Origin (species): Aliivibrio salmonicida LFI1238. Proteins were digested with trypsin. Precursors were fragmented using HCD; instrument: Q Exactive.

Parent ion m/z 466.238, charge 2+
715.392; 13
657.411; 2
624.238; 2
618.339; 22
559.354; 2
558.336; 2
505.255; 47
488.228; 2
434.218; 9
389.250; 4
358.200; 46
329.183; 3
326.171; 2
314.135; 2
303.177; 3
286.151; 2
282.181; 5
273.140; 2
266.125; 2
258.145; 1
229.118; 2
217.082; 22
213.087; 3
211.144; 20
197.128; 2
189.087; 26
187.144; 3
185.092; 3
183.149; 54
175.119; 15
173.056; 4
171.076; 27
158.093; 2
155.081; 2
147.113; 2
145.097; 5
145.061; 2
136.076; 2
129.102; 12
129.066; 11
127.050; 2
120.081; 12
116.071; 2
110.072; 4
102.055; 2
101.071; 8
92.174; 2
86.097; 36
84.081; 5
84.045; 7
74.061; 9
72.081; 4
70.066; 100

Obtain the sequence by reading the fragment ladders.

The neutral mass of the precursor (m/z 466.238, 2+) is 930.461 Da.

Start at 19.018 (water plus a proton) and follow the y series from the C-terminus:
y1 175.119: +156.101 = R
y2 303.177: +128.058 = Q
y3 434.218: +131.041 = M
y4 505.255: +71.037 = A
y5 618.339: +113.084 = L/I
y6 715.392: +97.053 = P
Final y -> MH+: 216.08 = a gap (could be D + T, or E + S, in either order)

b ions read from the N-terminal end; the starting point is a proton (1.007):
b2 217.082: +216.075 = a gap (could be D + T, or E + S, in either order)
b3 314.135: +97.053 = P

These singly charged ions give only part of the sequence: [216.075 Da]PLAMQR. L is written for L/I.

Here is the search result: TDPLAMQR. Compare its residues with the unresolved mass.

TD weighs 216.075, for the gap of 216.075.
Its calculated mass is 930.459 Da, and the precursor gives 930.461.

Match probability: 99%
Ion assignments: 70.066 (Imm-P); 74.061 (a1); 84.045 (Imm-Q-NH3); 86.097 (Imm-L/I); 101.071 (Imm-Q); 158.093 (y1-NH3); 175.119 (y1); 183.149 (internal PL-CO); 185.092 (internal DP-CO); 189.087 (a2); 211.144 (internal PL); 213.087 (internal DP); 217.082 (b2); 282.181 (internal PLA); 286.151 (y2-NH3); 303.177 (y2); 314.135 (b3); 326.171 (internal DPL); 358.200 (y6++); 434.218 (y3); 488.228 (y4-NH3); 505.255 (y4); 618.339 (y5); 715.392 (y6)